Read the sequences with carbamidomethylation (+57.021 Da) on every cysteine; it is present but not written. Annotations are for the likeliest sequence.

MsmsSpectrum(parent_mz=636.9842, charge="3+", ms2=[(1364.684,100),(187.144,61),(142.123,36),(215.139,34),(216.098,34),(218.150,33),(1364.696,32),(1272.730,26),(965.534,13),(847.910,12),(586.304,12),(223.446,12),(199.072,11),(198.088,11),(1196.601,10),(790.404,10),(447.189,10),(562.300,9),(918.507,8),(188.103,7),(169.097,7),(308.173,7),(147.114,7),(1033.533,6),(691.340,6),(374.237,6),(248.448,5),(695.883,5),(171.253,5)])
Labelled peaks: y1 at 147.114, int PA at 169.097, a2 at 187.144, int TN-28 at 188.103, int TN-18 at 198.088, b2 at 215.139, int TN at 216.098, y2 at 218.150, y4 at 374.237, int DPAY at 447.189, y6 at 562.300, y7 at 691.340, y8 at 790.404, y16^2+ at 847.910, y9 at 918.507, y10 at 1033.533, y11 at 1196.601, y13 at 1364.684
Interpretation: ITNTDPAYDKVEGMGVAK 99%
Modified residues: none
Calculated mass: 1907.9299 Da
Precursor mass error: +0.5 ppm
Intensity explained: 70%
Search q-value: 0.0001
Residues whose order the peaks leave open: I1-T2, N3-D5, P6-A7, G13-M14, G15-V16

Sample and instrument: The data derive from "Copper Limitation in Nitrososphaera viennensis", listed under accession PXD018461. Source organism: Nitrososphaera viennensis EN76. Recorded for this sample: strain: EN76; material: cells; treatment: copper limitation (TETA chelator); time: 13 days; extract: TRIzol protein extract. Protease for the digest: trypsin. Instrument: Q Exactive Plus. Note that fragments of known charge are reported as if singly charged.